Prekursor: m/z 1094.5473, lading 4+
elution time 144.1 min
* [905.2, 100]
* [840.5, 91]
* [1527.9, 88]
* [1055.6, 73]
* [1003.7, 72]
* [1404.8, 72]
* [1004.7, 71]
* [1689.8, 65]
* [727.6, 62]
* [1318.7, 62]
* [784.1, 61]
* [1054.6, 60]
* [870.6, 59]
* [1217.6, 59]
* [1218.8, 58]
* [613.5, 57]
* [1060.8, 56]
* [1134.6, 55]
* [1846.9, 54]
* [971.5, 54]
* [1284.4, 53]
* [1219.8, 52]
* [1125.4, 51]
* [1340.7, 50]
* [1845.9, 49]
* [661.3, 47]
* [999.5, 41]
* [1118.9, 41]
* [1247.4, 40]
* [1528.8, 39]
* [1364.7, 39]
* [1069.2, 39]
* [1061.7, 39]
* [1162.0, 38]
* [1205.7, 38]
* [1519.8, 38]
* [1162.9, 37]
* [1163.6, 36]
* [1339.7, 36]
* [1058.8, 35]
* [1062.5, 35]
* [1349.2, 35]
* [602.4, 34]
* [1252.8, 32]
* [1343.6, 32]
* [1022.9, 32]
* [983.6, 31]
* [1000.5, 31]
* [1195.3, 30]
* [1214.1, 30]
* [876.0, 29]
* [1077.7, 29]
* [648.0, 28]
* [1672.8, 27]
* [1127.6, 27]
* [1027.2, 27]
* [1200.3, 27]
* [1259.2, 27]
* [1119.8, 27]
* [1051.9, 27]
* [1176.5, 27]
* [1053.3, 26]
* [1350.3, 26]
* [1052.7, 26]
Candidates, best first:
  (+229.16)-VSADGSQEPTHDILQMLSDLQESVASSRPQEVSAYLTR isolated at M+1	0.80
Measured neutral mass: 4374.160 Da (M+1 peak)
Peaks accounted for: 1163.6 [y10] | 876.0 [y16²⁺] | 1162.0 [y21²⁺] | 1284.4 [y23²⁺] | 1404.8 [y25²⁺] | 1058.8 [y28³⁺] | 602.4 [b4] | 1003.7 [b8] | 727.6 [b12²⁺] | 784.1 [b13²⁺] | 840.5 [b14²⁺] | 1127.6 [b19²⁺]

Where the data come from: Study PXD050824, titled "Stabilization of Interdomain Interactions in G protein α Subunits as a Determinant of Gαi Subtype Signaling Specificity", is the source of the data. Origin (species): Homo sapiens. Protease for the digest: trypsin. Which instrument and fragmentation? Orbitrap Fusion and CID. Low-resolution MS/MS; allow 0.5 m/z on fragment masses.